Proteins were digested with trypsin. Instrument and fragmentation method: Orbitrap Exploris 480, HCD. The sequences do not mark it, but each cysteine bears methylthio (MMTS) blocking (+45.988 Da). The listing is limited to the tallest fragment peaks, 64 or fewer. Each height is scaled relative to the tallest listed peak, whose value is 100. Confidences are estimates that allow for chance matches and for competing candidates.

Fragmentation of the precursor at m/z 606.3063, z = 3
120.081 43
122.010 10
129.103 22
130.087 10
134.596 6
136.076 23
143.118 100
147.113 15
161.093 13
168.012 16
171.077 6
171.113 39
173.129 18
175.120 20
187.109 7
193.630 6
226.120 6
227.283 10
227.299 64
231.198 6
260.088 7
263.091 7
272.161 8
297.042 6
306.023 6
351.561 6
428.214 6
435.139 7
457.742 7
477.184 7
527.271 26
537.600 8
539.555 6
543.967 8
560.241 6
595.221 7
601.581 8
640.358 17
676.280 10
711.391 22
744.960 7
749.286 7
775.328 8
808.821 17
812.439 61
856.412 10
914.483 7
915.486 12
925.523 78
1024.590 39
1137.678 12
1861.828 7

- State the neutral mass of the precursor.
  Applying (m/z − 1.00728) × 3 yields 1815.897 Da.

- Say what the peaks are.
  a2 = 143.118, b2 = 171.113, y1 = 175.120, internal SGD = 260.088, internal CL = 263.091, b3 = 272.161, internal GDCL = 435.139, internal DCLV = 477.184, y4 = 527.271, y5 = 640.358, y6 = 711.391, y7 = 812.439, y8 = 925.523, y9 = 1024.590, y10 = 1137.678

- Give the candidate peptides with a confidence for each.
  AVTSGDCLVITALTHNR (99%)

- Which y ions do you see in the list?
  y1, y4, y5, y6, y7, y8, y9 and y10.

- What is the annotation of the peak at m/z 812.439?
  m/z 812.439 is y7: the last 7 residues (TALTHNR), charge 1+.

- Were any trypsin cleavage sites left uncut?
  It has none.